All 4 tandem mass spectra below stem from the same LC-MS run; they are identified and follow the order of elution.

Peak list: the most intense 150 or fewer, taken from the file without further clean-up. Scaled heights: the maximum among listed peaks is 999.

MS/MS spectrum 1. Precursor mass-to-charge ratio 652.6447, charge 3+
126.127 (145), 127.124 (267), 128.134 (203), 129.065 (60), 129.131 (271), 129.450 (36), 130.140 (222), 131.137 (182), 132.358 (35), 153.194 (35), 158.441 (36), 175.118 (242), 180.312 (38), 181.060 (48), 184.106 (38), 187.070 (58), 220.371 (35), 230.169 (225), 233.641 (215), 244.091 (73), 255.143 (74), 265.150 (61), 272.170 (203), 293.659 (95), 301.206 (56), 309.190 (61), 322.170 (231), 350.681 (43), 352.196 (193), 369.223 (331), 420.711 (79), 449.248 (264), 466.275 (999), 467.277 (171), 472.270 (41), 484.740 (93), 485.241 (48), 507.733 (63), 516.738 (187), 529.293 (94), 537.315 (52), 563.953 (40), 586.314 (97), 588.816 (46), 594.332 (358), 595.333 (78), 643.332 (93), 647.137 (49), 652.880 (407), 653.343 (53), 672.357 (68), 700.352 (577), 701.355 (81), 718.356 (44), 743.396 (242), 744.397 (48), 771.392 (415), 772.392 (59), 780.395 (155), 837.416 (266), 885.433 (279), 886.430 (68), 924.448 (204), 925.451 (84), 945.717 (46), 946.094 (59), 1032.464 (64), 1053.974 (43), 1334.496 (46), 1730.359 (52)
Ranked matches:
1. [TMT6plex]-AGGGGGGGANM[Oxidation]SGGEGAPPPR | confident, 99%
PTMs: a TMT 6/10/11-plex tag on the N-terminus and oxidation on M11
Peak annotations: 175.118: y1, 272.170: y2, 369.223: y3, 466.275: y4, 233.641: y4(2+), 537.315: y5, 594.332: y6, 780.395: y8, 837.416: y9, 924.448: y10, 301.206: b1, 472.270: b4, 529.293: b5, 586.314: b6, 643.332: b7, 700.352: b8, 771.392: b9, 885.433: b10, 1032.464: b11, 255.143: y2-NH3, 352.196: y3-NH3, 449.248: y4-NH3, 672.357: a8, 743.396: a9, 129.065: int. GA, 187.070: int. GE, 244.091: int. GGE, 230.169: cleaved tag, 126.127: reporter ion, 127.124: reporter ion, 128.134: reporter ion, 129.131: reporter ion, 130.140: reporter ion, 131.137: reporter ion, 467.277: y4 iso1, 595.333: y6 iso1, 701.355: b8 iso1, 744.397: a9 iso1, 772.392: b9 iso1, 886.430: b10 iso1, 925.451: y10 iso1

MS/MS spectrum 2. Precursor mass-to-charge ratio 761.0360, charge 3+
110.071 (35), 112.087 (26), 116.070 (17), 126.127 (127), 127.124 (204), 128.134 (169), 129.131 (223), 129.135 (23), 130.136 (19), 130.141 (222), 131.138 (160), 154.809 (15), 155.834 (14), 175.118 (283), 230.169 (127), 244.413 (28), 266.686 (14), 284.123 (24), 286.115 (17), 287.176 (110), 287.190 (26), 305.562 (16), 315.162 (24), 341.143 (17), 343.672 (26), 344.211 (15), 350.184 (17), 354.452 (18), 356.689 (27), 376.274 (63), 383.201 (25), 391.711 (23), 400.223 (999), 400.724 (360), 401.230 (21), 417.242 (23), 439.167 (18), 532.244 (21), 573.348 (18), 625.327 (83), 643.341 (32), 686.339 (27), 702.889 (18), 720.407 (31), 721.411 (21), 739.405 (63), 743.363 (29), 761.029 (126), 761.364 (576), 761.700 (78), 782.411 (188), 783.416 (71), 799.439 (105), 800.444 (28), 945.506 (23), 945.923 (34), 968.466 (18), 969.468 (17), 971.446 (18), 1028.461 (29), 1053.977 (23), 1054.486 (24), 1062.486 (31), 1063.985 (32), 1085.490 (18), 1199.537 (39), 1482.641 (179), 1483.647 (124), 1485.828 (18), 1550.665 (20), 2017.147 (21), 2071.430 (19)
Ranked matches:
1. [TMT6plex]-GGGGGGGGGGGGGGGGGPADPERLER | fairly confident, 90%
PTMs: a TMT 6/10/11-plex tag on the N-terminus
Peak annotations: 175.118: y1, 417.242: y3, 573.348: y4, 287.176: y4(2+), 799.439: y6, 400.223: y6(2+), 287.190: b1, 344.211: b2, 686.339: b8, 743.363: b9, 971.446: b13, 1028.461: b14, 1085.490: b15, 1199.537: b17, 1482.641: b20, 1053.977: b25(2+), 782.411: y6-NH3, 391.711: y6-NH3(2+), 968.466: y8-NH3, 761.029: prec(3+), 284.123: int. PAD, 341.143: int. GPAD, 383.201: int. PER, 625.327: int. PERLE, 112.087: R-NH3 immonium, 230.169: cleaved tag, 126.127: reporter ion, 127.124: reporter ion, 128.134: reporter ion, 129.131: reporter ion, 129.135: reporter ion, 130.136: reporter ion, 130.141: reporter ion, 131.138: reporter ion, 400.724: y6(2+) iso1, 783.416: y6-NH3 iso1, 800.444: y6 iso1, 969.468: y8-NH3 iso1, 1054.486: b25(2+) iso1, 1483.647: b20 iso1

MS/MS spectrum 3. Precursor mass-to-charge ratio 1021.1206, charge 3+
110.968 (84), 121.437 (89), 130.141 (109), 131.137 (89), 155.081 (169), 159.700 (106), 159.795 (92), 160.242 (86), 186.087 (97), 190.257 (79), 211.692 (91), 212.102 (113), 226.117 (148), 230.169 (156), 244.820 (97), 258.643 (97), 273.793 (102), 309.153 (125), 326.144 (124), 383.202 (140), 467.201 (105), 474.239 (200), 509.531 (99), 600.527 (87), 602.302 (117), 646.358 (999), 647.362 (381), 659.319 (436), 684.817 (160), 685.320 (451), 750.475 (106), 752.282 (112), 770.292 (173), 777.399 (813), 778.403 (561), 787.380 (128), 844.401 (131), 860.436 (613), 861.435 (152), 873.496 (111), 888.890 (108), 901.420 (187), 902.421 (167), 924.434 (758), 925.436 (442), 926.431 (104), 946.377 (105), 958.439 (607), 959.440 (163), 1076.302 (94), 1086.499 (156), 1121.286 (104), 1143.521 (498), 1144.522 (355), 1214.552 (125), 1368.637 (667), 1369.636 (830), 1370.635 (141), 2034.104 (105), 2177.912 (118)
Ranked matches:
1. [TMT6plex]-VTTDMM[Oxidation]PGGGGGEEEPGAGGAGGGGAGGAGGGAGR | fairly confident, 90%
PTMs: a TMT 6/10/11-plex tag on the N-terminus and oxidation on M6
Peak annotations: 474.239: y6, 602.302: y8, 659.319: y9, 787.380: y11, 844.401: y12, 901.420: y13, 958.439: y14, 1086.499: y16, 1143.521: y17, 1214.552: y18, 1368.637: y20, 684.817: y20(2+), 646.358: b4, 777.399: b5, 924.434: b6, 860.436: b6-CH4SO, 155.081: int. PG, 186.087: int. GAG, 212.102: int. PGG, 226.117: int. PGA, 326.144: int. PGGGG, 230.169: cleaved tag, 130.141: reporter ion, 131.137: reporter ion, 647.362: b4 iso1, 778.403: b5 iso1, 861.435: b6-CH4SO iso1, 902.421: y13 iso1, 925.436: b6 iso1, 926.431: b6 iso2, 959.440: y14 iso1, 1144.522: y17 iso1, 1369.636: y20 iso1, 1370.635: y20 iso2

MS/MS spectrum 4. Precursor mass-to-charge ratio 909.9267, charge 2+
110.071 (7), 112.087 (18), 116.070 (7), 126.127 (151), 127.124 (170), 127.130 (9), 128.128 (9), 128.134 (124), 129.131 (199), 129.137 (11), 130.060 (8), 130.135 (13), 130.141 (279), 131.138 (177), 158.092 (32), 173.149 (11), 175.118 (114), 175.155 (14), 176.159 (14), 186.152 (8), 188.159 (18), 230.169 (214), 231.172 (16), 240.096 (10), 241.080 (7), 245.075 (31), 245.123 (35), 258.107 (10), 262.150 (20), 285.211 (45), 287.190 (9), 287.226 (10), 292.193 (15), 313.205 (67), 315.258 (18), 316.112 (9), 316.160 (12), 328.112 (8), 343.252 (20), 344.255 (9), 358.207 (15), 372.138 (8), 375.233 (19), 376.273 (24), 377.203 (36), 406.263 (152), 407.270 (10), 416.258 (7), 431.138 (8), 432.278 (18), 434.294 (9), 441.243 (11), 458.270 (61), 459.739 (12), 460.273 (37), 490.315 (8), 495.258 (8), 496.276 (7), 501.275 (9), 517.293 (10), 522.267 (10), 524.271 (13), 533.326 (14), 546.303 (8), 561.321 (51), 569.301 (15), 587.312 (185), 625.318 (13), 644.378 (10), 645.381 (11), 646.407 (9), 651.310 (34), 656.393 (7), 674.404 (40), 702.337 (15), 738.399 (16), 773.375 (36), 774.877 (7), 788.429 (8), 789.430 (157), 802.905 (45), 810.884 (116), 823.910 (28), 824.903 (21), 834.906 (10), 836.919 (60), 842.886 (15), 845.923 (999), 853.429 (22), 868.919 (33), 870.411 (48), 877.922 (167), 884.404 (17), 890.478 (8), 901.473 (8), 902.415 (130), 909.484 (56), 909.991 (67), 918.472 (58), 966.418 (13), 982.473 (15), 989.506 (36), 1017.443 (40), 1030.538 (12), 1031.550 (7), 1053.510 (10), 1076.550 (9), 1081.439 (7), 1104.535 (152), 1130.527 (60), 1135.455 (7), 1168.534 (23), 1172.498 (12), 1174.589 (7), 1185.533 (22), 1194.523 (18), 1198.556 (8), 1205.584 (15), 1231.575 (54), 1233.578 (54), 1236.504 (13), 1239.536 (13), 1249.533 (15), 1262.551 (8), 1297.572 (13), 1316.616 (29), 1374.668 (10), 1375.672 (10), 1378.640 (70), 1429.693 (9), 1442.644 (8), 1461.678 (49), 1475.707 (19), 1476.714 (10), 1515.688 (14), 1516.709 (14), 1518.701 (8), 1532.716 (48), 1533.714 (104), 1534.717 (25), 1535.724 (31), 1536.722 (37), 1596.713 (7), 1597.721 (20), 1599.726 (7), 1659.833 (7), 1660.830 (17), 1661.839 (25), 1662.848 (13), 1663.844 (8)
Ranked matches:
1. [TMT6plex]-M[Oxidation]FTLDEADEM[Oxidation]LSR | fairly confident, 90%
PTMs: a TMT 6/10/11-plex tag on the N-terminus, oxidation on M1 and oxidation on M10
Peak annotations: 175.118: y1, 262.150: y2, 375.233: y3, 522.267: y4, 651.310: y5, 966.418: y8, 1081.439: y9, 1194.523: y10, 1442.644: y12, 377.203: b1, 524.271: b2, 625.318: b3, 738.399: b4, 853.429: b5, 982.473: b6, 1053.510: b7, 1168.534: b8, 1297.572: b9, 158.092: y1-NH3, 245.123: y2-NH3, 358.207: y3-NH3, 458.270: y4-CH4SO, 587.312: y5-CH4SO, 702.337: y6-CH4SO, 773.375: y7-CH4SO, 902.415: y8-CH4SO, 1017.443: y9-CH4SO, 1130.527: y10-CH4SO, 1231.575: y11-CH4SO, 1378.640: y12-CH4SO, 460.273: b2-CH4SO, 561.321: b3-CH4SO, 674.404: b4-CH4SO, 789.430: b5-CH4SO, 918.472: b6-CH4SO, 989.506: b7-CH4SO, 1104.535: b8-CH4SO, 1233.578: b9-CH4SO, 496.276: a2, 877.922: prec-CH4SO(2+), 112.087: R-NH3 immonium, 230.169: cleaved tag, 126.127: reporter ion, 127.124: reporter ion, 127.130: reporter ion, 128.128: reporter ion, 128.134: reporter ion, 129.131: reporter ion, 129.137: reporter ion, 130.135: reporter ion, 130.141: reporter ion, 131.138: reporter ion, 231.172: cleaved tag iso1

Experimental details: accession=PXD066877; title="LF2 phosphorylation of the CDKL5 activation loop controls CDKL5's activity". Source organism: Chlamydomonas reinhardtii. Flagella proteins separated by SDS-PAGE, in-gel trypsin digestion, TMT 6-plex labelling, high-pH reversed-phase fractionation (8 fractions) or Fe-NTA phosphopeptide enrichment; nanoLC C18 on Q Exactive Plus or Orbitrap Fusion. Recorded for this sample: method: TMT 6-plex, Q Exactive Plus. The proteins were cleaved with trypsin. Fragmentation was done with HCD.